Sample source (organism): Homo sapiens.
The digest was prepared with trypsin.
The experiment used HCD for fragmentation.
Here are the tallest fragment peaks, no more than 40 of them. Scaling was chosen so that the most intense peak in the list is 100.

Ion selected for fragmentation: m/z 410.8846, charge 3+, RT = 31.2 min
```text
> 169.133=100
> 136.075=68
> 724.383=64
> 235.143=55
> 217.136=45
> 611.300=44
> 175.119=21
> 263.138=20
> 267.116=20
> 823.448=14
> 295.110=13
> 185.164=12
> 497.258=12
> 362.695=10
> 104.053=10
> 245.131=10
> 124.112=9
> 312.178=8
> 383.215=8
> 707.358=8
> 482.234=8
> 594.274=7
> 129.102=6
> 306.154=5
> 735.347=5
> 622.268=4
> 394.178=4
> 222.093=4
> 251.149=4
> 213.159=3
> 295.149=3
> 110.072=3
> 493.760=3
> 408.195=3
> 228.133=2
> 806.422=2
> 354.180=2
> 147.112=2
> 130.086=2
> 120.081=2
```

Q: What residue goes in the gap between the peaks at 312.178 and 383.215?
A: The interval measures 71.037 and matches alanine (A), residue mass 71.037.

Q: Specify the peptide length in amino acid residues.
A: Residue count: 10.

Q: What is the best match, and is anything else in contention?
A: LMYVINNAHR, near certain, 99%

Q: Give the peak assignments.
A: 104.053 [Imm-M]; 110.072 [Imm-H]; 136.075 [Imm-Y]; 175.119 [y1]; 185.164 [int. VI-CO]; 213.159 [int. VI]; 217.136 [a2]; 228.133 [int. IN]; 235.143 [int. YV-CO]; 245.131 [b2]; 263.138 [int. YV]; 267.116 [int. MY-CO]; 295.110 [int. MY]; 295.149 [y2-NH3]; 306.154 [y5 2+]; 312.178 [y2]; 354.180 [y6-NH3 2+]; 362.695 [y6 2+]; 383.215 [y3]; 394.178 [int. MYV]; 408.195 [b3]; 493.760 [y8 2+]; 497.258 [y4]; 594.274 [y5-NH3]; 611.300 [y5]; 707.358 [y6-NH3]; 724.383 [y6]; 806.422 [y7-NH3]; 823.448 [y7]